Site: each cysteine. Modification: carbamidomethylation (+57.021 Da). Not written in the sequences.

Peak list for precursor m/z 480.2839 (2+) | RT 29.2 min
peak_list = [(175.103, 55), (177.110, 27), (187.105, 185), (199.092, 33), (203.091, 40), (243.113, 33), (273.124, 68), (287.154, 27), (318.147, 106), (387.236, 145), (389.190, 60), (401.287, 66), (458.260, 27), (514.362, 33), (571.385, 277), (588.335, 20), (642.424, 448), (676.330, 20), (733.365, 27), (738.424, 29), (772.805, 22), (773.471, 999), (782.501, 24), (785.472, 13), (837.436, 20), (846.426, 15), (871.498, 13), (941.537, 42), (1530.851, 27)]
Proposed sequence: SVMAGIIIR
Probability: 99%
Other contenders: none in contention
Chemical formula: C42H78N12O11S
Mass error: -10.5 ppm
Matched intensity: 80%
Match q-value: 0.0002
Source protein: ATP synthase subunit delta (atpH, A6TG39)
Taxon: Klebsiella pneumoniae
Stretches of unproven order: S1-V2
Peak labels: 187.105 [b2], 318.147 [b3], 387.236 [y7(2+)], 389.190 [b4], 401.287 [y3], 514.362 [y4], 571.385 [y5], 642.424 [y6], 773.471 [y7], 785.472 [b8]

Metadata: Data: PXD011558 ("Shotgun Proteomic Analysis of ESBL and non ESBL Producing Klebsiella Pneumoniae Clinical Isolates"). The sample derives from Klebsiella pneumoniae subsp. pneumoniae KP5-1. Digestion: trypsin. The experiment used TripleTOF 5600 as its mass spectrometer.